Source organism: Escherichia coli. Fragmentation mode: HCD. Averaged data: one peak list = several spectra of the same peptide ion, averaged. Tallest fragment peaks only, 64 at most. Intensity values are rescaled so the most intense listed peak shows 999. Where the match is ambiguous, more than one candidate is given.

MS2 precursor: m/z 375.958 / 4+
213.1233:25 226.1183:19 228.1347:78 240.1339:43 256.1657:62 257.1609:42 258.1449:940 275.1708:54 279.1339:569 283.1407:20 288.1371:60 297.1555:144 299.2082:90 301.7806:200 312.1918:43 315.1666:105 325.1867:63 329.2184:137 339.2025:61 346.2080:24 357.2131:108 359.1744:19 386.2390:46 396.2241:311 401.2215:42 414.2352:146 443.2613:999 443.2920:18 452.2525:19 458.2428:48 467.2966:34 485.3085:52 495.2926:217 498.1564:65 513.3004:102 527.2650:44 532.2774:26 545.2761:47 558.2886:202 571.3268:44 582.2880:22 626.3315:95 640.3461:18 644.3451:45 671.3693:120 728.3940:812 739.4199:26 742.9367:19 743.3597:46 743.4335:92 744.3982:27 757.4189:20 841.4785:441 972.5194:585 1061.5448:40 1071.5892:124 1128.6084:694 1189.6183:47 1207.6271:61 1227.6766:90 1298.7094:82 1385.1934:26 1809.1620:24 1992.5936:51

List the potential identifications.
SVAVGVM(ox)LGIDPAQK
Chance of being right: 99%

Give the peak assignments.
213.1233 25 ?
226.1183 19 ?
228.1347 78 int(AVG)
240.1339 43 b(3)-H2O
256.1657 62 int(VGV)
257.1609 42 y(2)-H2O
258.1449 940 b(3)
275.1708 54 y(2)
279.1339 569 ?
283.1407 20 ?
288.1371 60 ?
297.1555 144 int(PAQ)
299.2082 90 ?
301.7806 200 ?
312.1918 43 ?
315.1666 105 ?
325.1867 63 ?
329.2184 137 a(4)
339.2025 61 b(4)-H2O
346.2080 24 y(3)
357.2131 108 b(4)
359.1744 19 ?
386.2390 46 a(5)
396.2241 311 b(5)-H2O
401.2215 42 ?
414.2352 146 b(5)
443.2613 999 y(4)
443.2920 18 ?
452.2525 19 ?
458.2428 48 ?
467.2966 34 ?
485.3085 52 a(6)
495.2926 217 b(6)-H2O
498.1564 65 ?
513.3004 102 b(6)
527.2650 44 ?
532.2774 26 ?
545.2761 47 ?
558.2886 202 y(5)
571.3268 44 ?
582.2880 22 ?
626.3315 95 ?
640.3461 18 ?
644.3451 45 ?
671.3693 120 y(6)
728.3940 812 y(7)
739.4199 26 ?
742.9367 19 ?
743.3597 46 ?
743.4335 92 ?
744.3982 27 ?
757.4189 20 ?
841.4785 441 y(8)
972.5194 585 ?
1061.5448 40 ?
1071.5892 124 ?
1128.6084 694 ?
1189.6183 47 ?
1207.6271 61 ?
1227.6766 90 ?
1298.7094 82 ?
1385.1934 26 ?
1809.1620 24 ?
1992.5936 51 ?

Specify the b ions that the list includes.
b3, b4, b5 and b6.